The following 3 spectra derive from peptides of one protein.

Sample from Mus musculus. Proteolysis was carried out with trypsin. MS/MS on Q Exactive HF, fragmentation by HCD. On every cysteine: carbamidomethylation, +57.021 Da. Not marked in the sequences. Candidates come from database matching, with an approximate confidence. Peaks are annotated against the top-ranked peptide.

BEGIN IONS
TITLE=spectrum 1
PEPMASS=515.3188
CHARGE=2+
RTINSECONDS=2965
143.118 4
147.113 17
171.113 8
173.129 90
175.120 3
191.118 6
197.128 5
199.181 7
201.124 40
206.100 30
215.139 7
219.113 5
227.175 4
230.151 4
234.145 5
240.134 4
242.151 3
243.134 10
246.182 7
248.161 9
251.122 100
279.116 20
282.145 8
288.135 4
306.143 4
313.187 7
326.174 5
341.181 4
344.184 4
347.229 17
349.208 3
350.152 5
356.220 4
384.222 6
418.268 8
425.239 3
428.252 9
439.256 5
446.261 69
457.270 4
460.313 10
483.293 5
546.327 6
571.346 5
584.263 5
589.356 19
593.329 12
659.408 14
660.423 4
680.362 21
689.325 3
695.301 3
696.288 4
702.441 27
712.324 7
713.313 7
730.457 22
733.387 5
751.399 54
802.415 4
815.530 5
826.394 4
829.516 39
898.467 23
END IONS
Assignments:
y1	147.113
a2	173.129
b2	201.124
y2	234.145
int(ALQ)	313.187
y3	347.229
int(ALQA)	384.222
y4	418.268
y5	546.327
y6	659.408
y8	829.516
Call: TVVALQALSK [99%]

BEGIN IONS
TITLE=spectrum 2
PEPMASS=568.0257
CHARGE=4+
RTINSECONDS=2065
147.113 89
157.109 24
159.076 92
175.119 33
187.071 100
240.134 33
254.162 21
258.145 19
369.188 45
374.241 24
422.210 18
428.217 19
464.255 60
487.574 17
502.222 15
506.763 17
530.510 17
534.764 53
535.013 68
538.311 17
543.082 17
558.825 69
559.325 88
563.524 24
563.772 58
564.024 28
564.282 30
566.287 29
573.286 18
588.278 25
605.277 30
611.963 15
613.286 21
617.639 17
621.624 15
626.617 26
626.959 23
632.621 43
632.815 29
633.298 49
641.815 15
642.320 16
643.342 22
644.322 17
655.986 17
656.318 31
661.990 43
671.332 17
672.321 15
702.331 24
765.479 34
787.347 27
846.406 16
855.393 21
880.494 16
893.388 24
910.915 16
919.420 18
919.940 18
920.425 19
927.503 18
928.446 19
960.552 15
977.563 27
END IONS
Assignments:
y1	147.113
a2	159.076
b2	187.071
int(RP)	254.162
a3	258.145
y3	374.241
y10^3	428.217
y8^2	464.255
prec-H2O^4	563.524
prec-NH3^4	563.772
prec-NH3^4 M+1	564.024
y9-H2O^2	564.282
y9^2	573.286
b16^3	632.621
y10-H2O^2	632.815
y10^2	641.815
y10^2 M+1	642.320
y6	643.342
a6	644.322
y16^3	661.990
b6	672.321
b7	787.347
y14-NH3^2	855.393
y15-H2O^2	919.420
y8	927.503
Call: DAVKEEDSLHW[Dioxidation]QRPGDVQK [90%]

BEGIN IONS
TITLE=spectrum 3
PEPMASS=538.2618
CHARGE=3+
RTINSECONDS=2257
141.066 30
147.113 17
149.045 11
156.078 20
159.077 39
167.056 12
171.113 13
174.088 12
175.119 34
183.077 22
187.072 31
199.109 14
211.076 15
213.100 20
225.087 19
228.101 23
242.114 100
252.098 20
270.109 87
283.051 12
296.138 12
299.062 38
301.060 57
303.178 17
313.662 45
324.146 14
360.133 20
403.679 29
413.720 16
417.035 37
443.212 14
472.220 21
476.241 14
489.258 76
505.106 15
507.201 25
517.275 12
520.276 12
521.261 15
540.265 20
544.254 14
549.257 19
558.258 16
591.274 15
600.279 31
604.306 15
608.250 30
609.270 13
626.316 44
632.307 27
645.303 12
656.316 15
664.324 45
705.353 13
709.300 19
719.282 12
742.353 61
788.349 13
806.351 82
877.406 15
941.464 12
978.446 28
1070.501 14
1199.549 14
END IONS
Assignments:
a2	159.077
y1	175.119
b2	187.072
b4-NH3^2	199.109
y2	303.178
y4^2	313.662
y6^2	413.720
y11^3	476.241
y3	489.258
y9-H2O^2	591.274
y9^2	600.279
y4	626.316
y10^2	664.324
y7	941.464
y8	1070.501
y9	1199.549
Call: DAVKEEDSLHWQR [99%]

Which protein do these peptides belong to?
Pregnancy zone protein (Pzp, Q61838).

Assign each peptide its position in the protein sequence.
DAVKEEDSLHWQR (1185-1197), DAVKEEDSLHWQRPGDVQK (1185-1203), TVVALQALSK (1272-1281).

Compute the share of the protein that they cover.
Sequence coverage is 2% (29 of 1495 residues).